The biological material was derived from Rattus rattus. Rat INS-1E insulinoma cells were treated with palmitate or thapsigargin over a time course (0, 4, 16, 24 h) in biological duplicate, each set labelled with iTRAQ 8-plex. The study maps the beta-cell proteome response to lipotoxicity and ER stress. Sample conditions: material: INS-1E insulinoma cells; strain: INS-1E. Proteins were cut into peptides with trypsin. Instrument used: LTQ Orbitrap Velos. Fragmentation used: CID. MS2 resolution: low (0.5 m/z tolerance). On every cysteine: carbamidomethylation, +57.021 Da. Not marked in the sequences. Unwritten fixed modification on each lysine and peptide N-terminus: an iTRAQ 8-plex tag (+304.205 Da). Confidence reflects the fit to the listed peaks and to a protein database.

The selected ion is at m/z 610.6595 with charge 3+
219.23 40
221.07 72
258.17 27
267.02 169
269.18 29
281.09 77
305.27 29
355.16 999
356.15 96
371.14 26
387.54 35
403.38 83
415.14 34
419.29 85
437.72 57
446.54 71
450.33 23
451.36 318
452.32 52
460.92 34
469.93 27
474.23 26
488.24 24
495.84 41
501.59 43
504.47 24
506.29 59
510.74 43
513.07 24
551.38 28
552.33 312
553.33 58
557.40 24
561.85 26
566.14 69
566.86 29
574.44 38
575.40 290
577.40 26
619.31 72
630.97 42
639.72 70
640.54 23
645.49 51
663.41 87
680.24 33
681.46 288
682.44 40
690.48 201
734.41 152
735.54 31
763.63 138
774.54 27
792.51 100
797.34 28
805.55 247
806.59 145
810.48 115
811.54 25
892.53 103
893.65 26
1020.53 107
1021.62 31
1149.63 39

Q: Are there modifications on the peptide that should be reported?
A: No modifications to list.

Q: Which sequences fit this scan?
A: NSLDASQEETK
How sure: confident
Close rivals: none in contention

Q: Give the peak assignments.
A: b5²⁺ (403.38), b1 (419.29), y1 (451.36), y1 M+1 (452.32), y5²⁺ (469.93), b2 (506.29), y2 (552.33), y2 M+1 (553.33), b8²⁺ (575.40), b3 (619.31), y3 (681.46), y3 M+1 (682.44), b10²⁺ (690.48), b4 (734.41), b4 M+1 (735.54), y4-H2O (792.51), b5 (805.55), b5 M+1 (806.59), y4 (810.48), y4 M+1 (811.54), b6 (892.53), b6 M+1 (893.65), b7 (1020.53), b7 M+1 (1021.62), b8 (1149.63)

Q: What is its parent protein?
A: Chromodomain-helicase-DNA-binding protein 7 (Chd7, D3ZAP7, Rattus norvegicus), residues 624 to 634.

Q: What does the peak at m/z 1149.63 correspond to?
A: m/z 1149.63, ion b8, the first 8 residues (NSLDASQE), charge 1+.

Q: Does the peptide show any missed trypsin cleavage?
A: No missed sites.

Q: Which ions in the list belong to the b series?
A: b1, b2, b3, b4, b5, b6, b7, b8 and b10.